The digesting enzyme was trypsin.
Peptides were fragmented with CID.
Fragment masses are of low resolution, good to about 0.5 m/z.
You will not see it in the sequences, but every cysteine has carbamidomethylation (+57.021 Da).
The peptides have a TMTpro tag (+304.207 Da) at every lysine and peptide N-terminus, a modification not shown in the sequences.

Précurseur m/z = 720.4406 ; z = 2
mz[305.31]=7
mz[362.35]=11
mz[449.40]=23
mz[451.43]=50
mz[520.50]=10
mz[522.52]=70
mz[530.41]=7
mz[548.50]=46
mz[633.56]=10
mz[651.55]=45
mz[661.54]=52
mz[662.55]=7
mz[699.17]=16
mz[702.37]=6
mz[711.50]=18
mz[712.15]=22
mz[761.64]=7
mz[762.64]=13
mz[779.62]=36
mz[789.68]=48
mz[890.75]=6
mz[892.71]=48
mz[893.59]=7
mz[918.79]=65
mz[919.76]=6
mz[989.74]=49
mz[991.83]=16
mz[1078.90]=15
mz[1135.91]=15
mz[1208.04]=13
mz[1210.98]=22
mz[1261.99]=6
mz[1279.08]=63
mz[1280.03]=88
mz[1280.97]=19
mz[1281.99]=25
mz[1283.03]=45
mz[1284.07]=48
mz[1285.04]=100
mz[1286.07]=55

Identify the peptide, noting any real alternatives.
GSVLQEAK, secure

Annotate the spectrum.
  522.52 y2
  918.79 b6
  661.54 b4
  451.43 y1
  989.74 b7
  892.71 y5
  789.68 b5
  548.50 b3
  651.55 y3
  779.62 y4
  449.40 b2
  711.50 precursor-H2O++
  991.83 y6
  1078.90 y7
  762.64 y4-NH3
  362.35 b1
  520.50 a3
  633.56 y3-H2O or a4
  530.41 b3-H2O
  893.59 y5 13C
  662.55 b4 13C
  890.75 a6
  919.76 b6 13C

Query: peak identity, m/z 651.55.
The annotation at m/z 651.55 is y3, which stands for the last 3 residues (EAK), charge 1+.

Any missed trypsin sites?
Zero.

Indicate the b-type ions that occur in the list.
b1, b2, b3, b4, b5, b6 and b7.